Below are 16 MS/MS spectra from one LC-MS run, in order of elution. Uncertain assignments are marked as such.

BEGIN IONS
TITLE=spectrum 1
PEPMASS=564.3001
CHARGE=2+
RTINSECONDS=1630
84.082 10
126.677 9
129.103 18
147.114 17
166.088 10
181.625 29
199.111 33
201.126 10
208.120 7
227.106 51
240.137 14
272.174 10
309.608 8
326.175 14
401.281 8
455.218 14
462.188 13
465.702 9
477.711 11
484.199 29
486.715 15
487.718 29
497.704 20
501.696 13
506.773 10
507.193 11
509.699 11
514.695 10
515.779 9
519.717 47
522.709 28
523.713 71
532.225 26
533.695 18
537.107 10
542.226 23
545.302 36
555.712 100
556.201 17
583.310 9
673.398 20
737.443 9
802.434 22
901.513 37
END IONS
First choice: PEVEKPATEK
P(correct): 99%
Modifications: none
Monoisotopic mass: 1126.5870 Da
Protein match: (thale cress) hypothetical protein (At1g56580, A0A178WAJ6)
Precursor neutral mass: 1126.586 Da
Explained peaks:
m/z 147.114: y1
m/z 545.302: y5
m/z 673.398: y6
m/z 802.434: y7
m/z 901.513: y8
m/z 515.779: y9^2
m/z 227.106: b2
m/z 326.175: b3
m/z 455.218: b4
m/z 583.310: b5
m/z 129.103: y1-H2O
m/z 506.773: y9-H2O^2
m/z 199.111: a2
m/z 84.082: immonium K-NH3

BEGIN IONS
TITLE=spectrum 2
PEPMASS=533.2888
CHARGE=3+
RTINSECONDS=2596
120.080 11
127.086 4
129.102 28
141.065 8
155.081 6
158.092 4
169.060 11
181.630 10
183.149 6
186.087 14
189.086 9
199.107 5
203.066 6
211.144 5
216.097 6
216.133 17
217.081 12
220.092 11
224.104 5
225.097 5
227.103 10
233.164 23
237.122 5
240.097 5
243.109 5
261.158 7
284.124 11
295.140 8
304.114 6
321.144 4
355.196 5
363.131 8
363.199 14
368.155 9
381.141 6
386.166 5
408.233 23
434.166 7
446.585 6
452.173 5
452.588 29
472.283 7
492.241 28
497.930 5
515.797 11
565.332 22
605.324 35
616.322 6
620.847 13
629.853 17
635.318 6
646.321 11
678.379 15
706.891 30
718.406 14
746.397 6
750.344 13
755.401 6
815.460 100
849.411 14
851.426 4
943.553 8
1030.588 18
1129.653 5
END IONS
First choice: ANGPEVSKPLLETSR
P(correct): 99%
Modifications: none
Monoisotopic mass: 1596.8471 Da
Precursor neutral mass: 1596.845 Da
Explained peaks:
m/z 363.199: y3
m/z 492.241: y4
m/z 605.324: y5
m/z 718.406: y6
m/z 815.460: y7
m/z 408.233: y7^2
m/z 943.553: y8
m/z 472.283: y8^2
m/z 1030.588: y9
m/z 515.797: y9^2
m/z 1129.653: y10
m/z 565.332: y10^2
m/z 629.853: y11^2
m/z 678.379: y12^2
m/z 452.588: y12^3
m/z 706.891: y13^2
m/z 186.087: b2
m/z 243.109: b3
m/z 620.847: y11-H2O^2
m/z 755.401: y14-NH3^2
m/z 169.060: b2-NH3
m/z 225.097: b3-H2O
m/z 452.173: b5-NH3
m/z 158.092: a2
m/z 127.086: GP-CO internal
m/z 155.081: GP internal
m/z 183.149: PL-CO internal
m/z 189.086: TS internal
m/z 199.107: PE-CO internal
m/z 211.144: PL internal
m/z 216.133: SK internal
m/z 227.103: PE internal
m/z 284.124: GPE internal

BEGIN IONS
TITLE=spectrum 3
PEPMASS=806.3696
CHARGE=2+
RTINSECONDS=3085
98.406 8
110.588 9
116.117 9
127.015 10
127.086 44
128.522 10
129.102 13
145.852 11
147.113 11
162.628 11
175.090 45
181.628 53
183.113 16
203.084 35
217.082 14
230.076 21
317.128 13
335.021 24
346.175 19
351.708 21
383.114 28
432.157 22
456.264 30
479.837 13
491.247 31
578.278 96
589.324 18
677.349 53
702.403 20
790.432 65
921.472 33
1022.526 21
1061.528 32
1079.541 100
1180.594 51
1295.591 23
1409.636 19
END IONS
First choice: AMNDTGTMLVSGGTEK
P(correct): 99%
Modifications: none
Monoisotopic mass: 1610.7280 Da
Precursor neutral mass: 1610.725 Da
Explained peaks:
m/z 147.113: y1
m/z 491.247: y5
m/z 578.278: y6
m/z 677.349: y7
m/z 790.432: y8
m/z 921.472: y9
m/z 1022.526: y10
m/z 1079.541: y11
m/z 1180.594: y12
m/z 203.084: b2
m/z 317.128: b3
m/z 432.157: b4
m/z 129.102: y1-H2O
m/z 1061.528: y11-H2O
m/z 175.090: a2
m/z 217.082: DT internal
m/z 230.076: ND internal

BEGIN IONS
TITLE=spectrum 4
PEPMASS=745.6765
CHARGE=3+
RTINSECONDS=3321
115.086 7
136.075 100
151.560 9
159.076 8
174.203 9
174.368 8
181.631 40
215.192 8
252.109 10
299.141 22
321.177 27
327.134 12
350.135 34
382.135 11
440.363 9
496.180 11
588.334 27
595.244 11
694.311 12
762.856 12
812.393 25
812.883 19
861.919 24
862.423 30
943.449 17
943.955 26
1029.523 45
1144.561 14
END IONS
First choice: ADYYVVDEHNPENTPAVSSK
P(correct): 90%
Modifications: none
Monoisotopic mass: 2234.0128 Da
Precursor neutral mass: 2234.008 Da
Explained peaks:
m/z 321.177: y3
m/z 588.334: y6
m/z 1029.523: y10
m/z 762.856: y14^2
m/z 861.919: y16^2
m/z 943.449: y17^2
m/z 350.135: b3
m/z 595.244: b10-NH3^2
m/z 159.076: a2
m/z 252.109: HN internal
m/z 299.141: YY-CO internal
m/z 327.134: YY internal
m/z 382.135: DEH internal
m/z 496.180: DEHN internal
m/z 136.075: immonium Y
m/z 862.423: y16^2 13C
m/z 943.955: y17^2 13C

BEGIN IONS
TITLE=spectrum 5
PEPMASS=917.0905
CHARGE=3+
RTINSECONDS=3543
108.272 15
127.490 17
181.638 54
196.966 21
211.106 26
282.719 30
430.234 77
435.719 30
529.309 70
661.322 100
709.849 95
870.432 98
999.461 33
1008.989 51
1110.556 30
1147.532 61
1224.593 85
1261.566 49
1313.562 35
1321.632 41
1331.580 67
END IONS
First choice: EVDIM(ox)EPSREEPPPQEPEDVGPTR
P(correct): 90%
Modifications: oxidation on M5
Monoisotopic mass: 2748.2549 Da
Precursor neutral mass: 2748.250 Da
Explained peaks:
m/z 529.309: y5
m/z 870.432: y8
m/z 435.719: y8^2
m/z 1224.593: y11
m/z 1321.632: y12
m/z 661.322: y12^2
m/z 709.849: y13^2
m/z 1008.989: y18^2
m/z 1331.580: b11
m/z 211.106: b2-H2O
m/z 1313.562: b11-H2O

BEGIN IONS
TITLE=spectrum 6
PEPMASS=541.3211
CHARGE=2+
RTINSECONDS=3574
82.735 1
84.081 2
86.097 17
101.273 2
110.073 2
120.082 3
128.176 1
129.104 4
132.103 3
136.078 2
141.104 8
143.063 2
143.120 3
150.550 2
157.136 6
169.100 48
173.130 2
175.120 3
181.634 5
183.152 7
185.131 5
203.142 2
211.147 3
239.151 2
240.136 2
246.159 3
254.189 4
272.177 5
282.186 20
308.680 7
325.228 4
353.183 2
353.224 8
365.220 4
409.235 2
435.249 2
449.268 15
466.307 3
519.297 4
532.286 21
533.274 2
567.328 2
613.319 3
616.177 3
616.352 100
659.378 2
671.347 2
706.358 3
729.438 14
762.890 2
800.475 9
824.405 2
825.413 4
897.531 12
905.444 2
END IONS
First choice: LAPAIPSVSAR
P(correct): 99%
Modifications: none
Monoisotopic mass: 1080.6291 Da
Protein match: Dicarboxylate transporter 1, chloroplastic (DIT1, Q9LXV3)
Precursor neutral mass: 1080.628 Da
Explained peaks:
m/z 175.120: y1
m/z 246.159: y2
m/z 519.297: y5
m/z 616.352: y6
m/z 308.680: y6^2
m/z 729.438: y7
m/z 365.220: y7^2
m/z 800.475: y8
m/z 897.531: y9
m/z 449.268: y9^2
m/z 185.131: b2
m/z 282.186: b3
m/z 353.224: b4
m/z 466.307: b5
m/z 157.136: a2
m/z 254.189: a3
m/z 325.228: a4
m/z 141.104: AP-CO internal
m/z 169.100: AP internal
m/z 183.152: IP-CO internal
m/z 211.147: IP internal
m/z 240.136: APA internal
m/z 86.097: immonium L/I

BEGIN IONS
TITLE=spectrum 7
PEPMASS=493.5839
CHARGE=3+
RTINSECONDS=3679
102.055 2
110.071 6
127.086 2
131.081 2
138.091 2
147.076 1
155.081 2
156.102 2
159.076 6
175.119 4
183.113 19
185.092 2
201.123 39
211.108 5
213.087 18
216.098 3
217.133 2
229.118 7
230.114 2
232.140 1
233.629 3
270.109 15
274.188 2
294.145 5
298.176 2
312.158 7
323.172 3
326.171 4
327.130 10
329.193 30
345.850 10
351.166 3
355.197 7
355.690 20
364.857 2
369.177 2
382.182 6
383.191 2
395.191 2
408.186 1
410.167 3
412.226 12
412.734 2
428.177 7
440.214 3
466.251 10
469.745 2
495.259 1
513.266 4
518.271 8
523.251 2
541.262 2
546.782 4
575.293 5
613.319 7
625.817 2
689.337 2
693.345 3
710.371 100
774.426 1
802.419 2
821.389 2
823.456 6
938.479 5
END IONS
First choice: EVTGGPDIPFHPGR
P(correct): 99%
Modifications: none
Monoisotopic mass: 1477.7314 Da
Precursor neutral mass: 1477.730 Da
Explained peaks:
m/z 175.119: y1
m/z 232.140: y2
m/z 329.193: y3
m/z 466.251: y4
m/z 233.629: y4^2
m/z 613.319: y5
m/z 710.371: y6
m/z 355.690: y6^2
m/z 823.456: y7
m/z 938.479: y8
m/z 469.745: y8^2
m/z 518.271: y9^2
m/z 546.782: y10^2
m/z 575.293: y11^2
m/z 625.817: y12^2
m/z 229.118: b2
m/z 541.262: b6
m/z 693.345: y6-NH3
m/z 211.108: b2-H2O
m/z 312.158: b3-H2O
m/z 369.177: b4-H2O
m/z 523.251: b6-H2O
m/z 102.055: a1
m/z 201.123: a2
m/z 513.266: a6
m/z 127.086: GP-CO internal
m/z 131.081: TG-CO internal
m/z 155.081: GP internal
m/z 159.076: TG internal
m/z 185.092: PD-CO internal
m/z 213.087: PD internal
m/z 216.098: TGG internal
m/z 270.109: GPD internal
m/z 326.171: PDI internal
m/z 327.130: GGPD internal
m/z 383.191: GPDI internal
m/z 110.071: immonium H

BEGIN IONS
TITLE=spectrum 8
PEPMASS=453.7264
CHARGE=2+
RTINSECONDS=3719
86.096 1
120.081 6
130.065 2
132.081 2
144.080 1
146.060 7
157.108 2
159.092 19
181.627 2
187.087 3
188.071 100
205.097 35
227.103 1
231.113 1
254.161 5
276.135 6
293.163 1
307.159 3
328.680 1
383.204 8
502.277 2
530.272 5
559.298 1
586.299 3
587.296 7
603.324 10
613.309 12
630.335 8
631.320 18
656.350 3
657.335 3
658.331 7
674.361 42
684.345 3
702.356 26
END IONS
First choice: RPEFTAW
P(correct): 99%
Modifications: none
Monoisotopic mass: 905.4396 Da
Precursor neutral mass: 905.438 Da
Explained peaks:
m/z 205.097: y1
m/z 276.135: y2
m/z 254.161: b2
m/z 383.204: b3
m/z 530.272: b4
m/z 631.320: b5
m/z 702.356: b6
m/z 187.087: y1-H2O
m/z 613.309: b5-H2O
m/z 307.159: b5-H2O^2
m/z 684.345: b6-H2O
m/z 502.277: a4
m/z 603.324: a5
m/z 674.361: a6
m/z 227.103: PE internal
m/z 120.081: immonium F
m/z 159.092: immonium W

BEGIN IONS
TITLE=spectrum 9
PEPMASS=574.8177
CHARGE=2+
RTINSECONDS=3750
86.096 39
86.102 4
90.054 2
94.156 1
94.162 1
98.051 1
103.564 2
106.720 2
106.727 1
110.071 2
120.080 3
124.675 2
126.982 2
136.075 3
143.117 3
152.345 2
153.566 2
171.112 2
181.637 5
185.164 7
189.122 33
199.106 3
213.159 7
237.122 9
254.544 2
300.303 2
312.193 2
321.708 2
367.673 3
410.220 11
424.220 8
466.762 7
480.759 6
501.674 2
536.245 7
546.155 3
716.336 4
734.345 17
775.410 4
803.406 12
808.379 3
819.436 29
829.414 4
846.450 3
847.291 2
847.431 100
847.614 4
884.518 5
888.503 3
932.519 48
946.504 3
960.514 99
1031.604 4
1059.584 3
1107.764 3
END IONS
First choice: TYDRPTIIVA
P(correct): 99%
Modifications: none
Monoisotopic mass: 1147.6237 Da
Precursor neutral mass: 1147.621 Da
Explained peaks:
m/z 90.054: y1
m/z 189.122: y2
m/z 884.518: y8
m/z 536.245: b4
m/z 734.345: b6
m/z 367.673: b6^2
m/z 847.431: b7
m/z 424.220: b7^2
m/z 960.514: b8
m/z 480.759: b8^2
m/z 1059.584: b9
m/z 171.112: y2-H2O
m/z 716.336: b6-H2O
m/z 829.414: b7-H2O
m/z 237.122: a2
m/z 819.436: a7
m/z 932.519: a8
m/z 185.164: IV-CO internal
m/z 199.106: PT internal
m/z 213.159: IV internal
m/z 312.193: PTI internal
m/z 86.096: immonium L/I
m/z 136.075: immonium Y

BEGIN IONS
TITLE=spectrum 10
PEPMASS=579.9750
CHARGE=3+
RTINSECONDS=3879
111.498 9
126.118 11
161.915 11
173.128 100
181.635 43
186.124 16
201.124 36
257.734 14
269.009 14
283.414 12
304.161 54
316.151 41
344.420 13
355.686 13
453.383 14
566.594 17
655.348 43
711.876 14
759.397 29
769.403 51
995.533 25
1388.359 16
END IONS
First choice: SLDIGKEHVNLIDER
P(correct): 90%
Modifications: none
Monoisotopic mass: 1736.9057 Da
Precursor neutral mass: 1736.903 Da
Explained peaks:
m/z 304.161: y2
m/z 759.397: y6
m/z 995.533: y8
m/z 655.348: y11^2
m/z 769.403: y13^2
m/z 201.124: b2
m/z 316.151: b3
m/z 173.128: a2
m/z 186.124: GK internal

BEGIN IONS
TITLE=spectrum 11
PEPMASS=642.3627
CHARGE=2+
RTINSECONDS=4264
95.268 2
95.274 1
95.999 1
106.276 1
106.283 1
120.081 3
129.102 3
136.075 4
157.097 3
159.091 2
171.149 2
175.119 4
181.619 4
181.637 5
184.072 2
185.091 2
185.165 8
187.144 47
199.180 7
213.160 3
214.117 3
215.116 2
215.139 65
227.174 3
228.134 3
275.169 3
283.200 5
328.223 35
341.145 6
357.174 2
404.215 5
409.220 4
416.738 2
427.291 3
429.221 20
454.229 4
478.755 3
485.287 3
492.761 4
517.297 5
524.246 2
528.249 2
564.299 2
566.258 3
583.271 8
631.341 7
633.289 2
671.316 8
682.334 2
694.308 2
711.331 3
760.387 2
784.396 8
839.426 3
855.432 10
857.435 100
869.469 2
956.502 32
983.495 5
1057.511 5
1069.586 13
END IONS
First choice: TLIVPENLEGAK
P(correct): 99%
Modifications: none
Monoisotopic mass: 1282.7133 Da
Precursor neutral mass: 1282.711 Da
Explained peaks:
m/z 275.169: y3
m/z 404.215: y4
m/z 517.297: y5
m/z 631.341: y6
m/z 760.387: y7
m/z 857.435: y8
m/z 429.221: y8^2
m/z 956.502: y9
m/z 478.755: y9^2
m/z 1069.586: y10
m/z 215.139: b2
m/z 328.223: b3
m/z 427.291: b4
m/z 129.102: y1-H2O
m/z 839.426: y8-H2O
m/z 187.144: a2
m/z 185.165: IV-CO internal
m/z 199.180: LI-CO internal
m/z 213.160: IV internal
m/z 227.174: LI internal
m/z 228.134: NL internal
m/z 341.145: PEN internal
m/z 357.174: ENL internal
m/z 454.229: PENL internal
m/z 583.271: PENLE internal

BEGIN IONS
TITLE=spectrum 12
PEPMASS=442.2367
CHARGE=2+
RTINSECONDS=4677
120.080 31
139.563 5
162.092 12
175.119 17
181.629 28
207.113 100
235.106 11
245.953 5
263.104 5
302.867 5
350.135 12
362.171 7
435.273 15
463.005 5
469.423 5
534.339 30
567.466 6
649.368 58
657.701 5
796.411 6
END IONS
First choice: SFDVFIR
P(correct): 95%
Modifications: none
Monoisotopic mass: 882.4600 Da
Precursor neutral mass: 882.459 Da
Explained peaks:
m/z 175.119: y1
m/z 435.273: y3
m/z 534.339: y4
m/z 649.368: y5
m/z 235.106: b2
m/z 350.135: b3
m/z 207.113: a2
m/z 263.104: FD internal
m/z 362.171: FDV internal
m/z 120.080: immonium F

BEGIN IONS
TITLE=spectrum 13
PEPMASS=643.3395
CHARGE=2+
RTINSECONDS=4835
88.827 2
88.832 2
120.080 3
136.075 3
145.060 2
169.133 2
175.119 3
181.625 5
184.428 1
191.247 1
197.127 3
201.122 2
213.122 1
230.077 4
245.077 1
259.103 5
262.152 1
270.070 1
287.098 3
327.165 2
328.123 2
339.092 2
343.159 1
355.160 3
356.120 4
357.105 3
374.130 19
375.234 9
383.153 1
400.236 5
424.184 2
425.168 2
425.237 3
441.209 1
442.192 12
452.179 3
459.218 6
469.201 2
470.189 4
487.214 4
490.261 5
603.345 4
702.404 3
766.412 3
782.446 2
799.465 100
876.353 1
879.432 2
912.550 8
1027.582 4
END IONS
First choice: SGNDLPVIDLSR
P(correct): 99%
Modifications: none
Monoisotopic mass: 1284.6674 Da
Precursor neutral mass: 1284.664 Da
Explained peaks:
m/z 175.119: y1
m/z 262.152: y2
m/z 375.234: y3
m/z 490.261: y4
m/z 603.345: y5
m/z 799.465: y7
m/z 400.236: y7^2
m/z 912.550: y8
m/z 1027.582: y9
m/z 145.060: b2
m/z 259.103: b3
m/z 374.130: b4
m/z 487.214: b5
m/z 782.446: y7-NH3
m/z 356.120: b4-H2O
m/z 357.105: b4-NH3
m/z 469.201: b5-H2O
m/z 470.189: b5-NH3
m/z 459.218: a5
m/z 169.133: PV-CO internal
m/z 197.127: PV internal
m/z 201.122: LS internal
m/z 230.077: ND internal
m/z 287.098: GND internal
m/z 343.159: NDL internal
m/z 425.237: DLPV internal

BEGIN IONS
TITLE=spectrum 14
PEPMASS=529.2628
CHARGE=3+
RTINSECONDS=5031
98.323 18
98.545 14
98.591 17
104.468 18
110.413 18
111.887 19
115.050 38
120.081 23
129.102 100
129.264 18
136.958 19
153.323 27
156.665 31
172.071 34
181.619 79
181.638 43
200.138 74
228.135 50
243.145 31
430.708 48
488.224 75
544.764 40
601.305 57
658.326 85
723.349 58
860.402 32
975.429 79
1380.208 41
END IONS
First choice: GGGVNLIDHFN(-nh3)GQFK
P(correct): 55%
Other contenders: GGGVNLIDHFNGQ(-nh3)FK (confidence 15%)
Positional isomers that this scan does not fully resolve.
Precursor neutral mass: 1584.767 Da
Explained peaks for the leading candidate:
m/z 723.349: y6
m/z 860.402: y7
m/z 430.708: y7^2
m/z 975.429: y8
m/z 488.224: y8^2
m/z 544.764: y9^2
m/z 601.305: y10^2
m/z 658.326: y11^2
m/z 115.050: b2
m/z 172.071: b3
m/z 129.102: y1-H2O
m/z 200.138: NL-CO internal
m/z 228.135: NL internal
m/z 120.081: immonium F

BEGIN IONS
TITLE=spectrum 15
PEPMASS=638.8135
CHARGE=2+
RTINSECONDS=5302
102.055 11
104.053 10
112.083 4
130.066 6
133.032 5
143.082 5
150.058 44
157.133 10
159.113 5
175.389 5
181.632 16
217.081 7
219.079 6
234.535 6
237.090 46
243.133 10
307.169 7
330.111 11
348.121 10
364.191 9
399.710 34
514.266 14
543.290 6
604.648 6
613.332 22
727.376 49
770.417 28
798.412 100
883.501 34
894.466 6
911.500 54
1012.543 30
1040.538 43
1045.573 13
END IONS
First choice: RDEIVNAIESM
P(correct): 99%
Modifications: none
Monoisotopic mass: 1275.6129 Da
Precursor neutral mass: 1275.612 Da
Explained peaks:
m/z 150.058: y1
m/z 237.090: y2
m/z 514.266: b4
m/z 613.332: b5
m/z 307.169: b5^2
m/z 727.376: b6
m/z 364.191: b6^2
m/z 798.412: b7
m/z 399.710: b7^2
m/z 911.500: b8
m/z 1040.538: b9
m/z 219.079: y2-H2O
m/z 348.121: y3-H2O
m/z 894.466: b8-NH3
m/z 770.417: a7
m/z 883.501: a8
m/z 1012.543: a9
m/z 217.081: ES internal
m/z 243.133: EI internal
m/z 102.055: immonium E
m/z 104.053: immonium M

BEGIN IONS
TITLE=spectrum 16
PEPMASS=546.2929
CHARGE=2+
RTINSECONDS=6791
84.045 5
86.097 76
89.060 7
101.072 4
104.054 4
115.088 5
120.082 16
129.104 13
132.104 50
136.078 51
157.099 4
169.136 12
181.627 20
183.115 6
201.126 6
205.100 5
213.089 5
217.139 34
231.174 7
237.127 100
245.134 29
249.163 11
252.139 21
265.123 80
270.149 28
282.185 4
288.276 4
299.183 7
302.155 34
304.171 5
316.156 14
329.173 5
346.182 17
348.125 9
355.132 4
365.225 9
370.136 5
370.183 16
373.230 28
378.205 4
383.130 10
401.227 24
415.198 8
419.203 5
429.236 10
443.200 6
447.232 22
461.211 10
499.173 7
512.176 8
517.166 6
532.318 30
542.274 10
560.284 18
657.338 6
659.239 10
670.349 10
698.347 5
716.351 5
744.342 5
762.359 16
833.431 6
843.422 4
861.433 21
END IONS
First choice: LMTDVPFGVL
P(correct): 99%
Modifications: none
Monoisotopic mass: 1090.5733 Da
Precursor neutral mass: 1090.571 Da
Explained peaks:
m/z 132.104: y1
m/z 231.174: y2
m/z 532.318: y5
m/z 245.134: b2
m/z 346.182: b3
m/z 461.211: b4
m/z 560.284: b5
m/z 657.338: b6
m/z 861.433: b8
m/z 443.200: b4-H2O
m/z 542.274: b5-H2O
m/z 843.422: b8-H2O
m/z 217.139: a2
m/z 833.431: a8
m/z 302.155: PFG internal
m/z 304.171: FGV internal
m/z 316.156: TDV internal
m/z 348.125: MTD internal
m/z 401.227: VPFG internal
m/z 86.097: immonium L/I
m/z 104.054: immonium M
m/z 120.082: immonium F

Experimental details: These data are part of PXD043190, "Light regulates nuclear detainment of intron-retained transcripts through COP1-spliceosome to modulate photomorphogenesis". Species: Arabidopsis thaliana. The sample: genotype: DCS1 overexpression (YFP tag); treatment: immunoprecipitation bait DCS1 (YFP tag). Proteolysis was carried out with trypsin. Note that the data were acquired on Orbitrap Fusion with HCD fragmentation.